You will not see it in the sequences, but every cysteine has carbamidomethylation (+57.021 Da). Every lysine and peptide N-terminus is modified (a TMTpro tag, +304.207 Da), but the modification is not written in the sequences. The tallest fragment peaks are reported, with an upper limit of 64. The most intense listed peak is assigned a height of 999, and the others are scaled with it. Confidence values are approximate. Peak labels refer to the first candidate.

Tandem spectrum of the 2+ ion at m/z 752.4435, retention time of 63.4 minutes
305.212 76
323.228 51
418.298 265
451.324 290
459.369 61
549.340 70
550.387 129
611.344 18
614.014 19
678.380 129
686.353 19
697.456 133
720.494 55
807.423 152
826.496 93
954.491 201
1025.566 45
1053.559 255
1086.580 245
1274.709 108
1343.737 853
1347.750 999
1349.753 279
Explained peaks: 451.324 = y1; 550.387 = y2; 697.456 = y3; 826.496 = y4; 1086.580 = y6; 418.298 = b1; 549.340 = b2; 678.380 = b3; 807.423 = b4; 954.491 = b5; 1053.559 = b6; 1025.566 = a6; 305.212 = intact tag
Candidate sequences:
1) LMEEFVK (99%)
Calculated mass: 1502.8664 Da
Precursor error: +4.0 ppm
Explained intensity: 46%
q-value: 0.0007
Source protein: LIM and cysteine-rich domains protein 1 (LMCD1, Q9NZU5)
Taxon: Homo sapiens
Observed mass: 1502.872 Da

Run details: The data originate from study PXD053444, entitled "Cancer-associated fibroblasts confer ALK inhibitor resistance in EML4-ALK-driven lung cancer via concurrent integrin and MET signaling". The sample analysed here came from Homo sapiens. Urea lysis, reduction/alkylation, Lys-C digestion, TMTpro 16-plex labelling, pooling, high-pH reversed-phase fractionation into 24 concatenated fractions; nanoLC C18 120-min gradient, Q Exactive HF-X, top-20 DDA.